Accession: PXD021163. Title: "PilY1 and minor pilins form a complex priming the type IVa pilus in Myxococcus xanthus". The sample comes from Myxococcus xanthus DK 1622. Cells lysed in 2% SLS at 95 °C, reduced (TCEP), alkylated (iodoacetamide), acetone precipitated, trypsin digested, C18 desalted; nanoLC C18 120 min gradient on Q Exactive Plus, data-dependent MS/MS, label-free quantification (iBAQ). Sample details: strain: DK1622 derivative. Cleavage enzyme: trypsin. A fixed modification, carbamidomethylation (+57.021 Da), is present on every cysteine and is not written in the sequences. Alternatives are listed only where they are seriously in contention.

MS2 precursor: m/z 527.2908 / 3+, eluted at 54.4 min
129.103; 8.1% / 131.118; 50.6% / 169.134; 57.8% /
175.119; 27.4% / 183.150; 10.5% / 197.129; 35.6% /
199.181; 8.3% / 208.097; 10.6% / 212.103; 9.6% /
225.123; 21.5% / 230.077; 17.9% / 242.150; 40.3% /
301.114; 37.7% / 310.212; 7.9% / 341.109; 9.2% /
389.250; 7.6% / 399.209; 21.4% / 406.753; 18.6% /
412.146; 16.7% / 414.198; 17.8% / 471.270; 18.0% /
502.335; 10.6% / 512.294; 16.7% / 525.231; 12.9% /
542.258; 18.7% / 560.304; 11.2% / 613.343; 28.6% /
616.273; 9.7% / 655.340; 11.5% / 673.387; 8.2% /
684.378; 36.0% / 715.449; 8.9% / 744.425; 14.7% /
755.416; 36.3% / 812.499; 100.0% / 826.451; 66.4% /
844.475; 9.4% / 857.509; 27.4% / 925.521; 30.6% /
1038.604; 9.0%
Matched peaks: [(175.119, "y1"), (225.123, "b2-NH3"), (230.077, "int. DN"), (242.150, "b2"), (301.114, "int. DNA"), (399.209, "y3"), (414.198, "int. DNAL"), (512.294, "y4"), (525.231, "b5-NH3"), (542.258, "b5"), (613.343, "y5"), (655.340, "b6"), (684.378, "y6"), (755.416, "y7"), (826.451, "y8"), (925.521, "y9"), (1038.604, "y10")]
Ranking:
1) IQDNALVAAATLSHR (near certain, 99%)
Modified residues: none
Chemical formula: C67H114N22O22
Monoisotopic mass: 1578.8478 Da
Precursor mass error: +1.7 ppm
Organism: Myxococcus xanthus
Observed mass: 1578.851 Da
Residues the ladder does not order: I1-Q2, D3-A5, S13-H14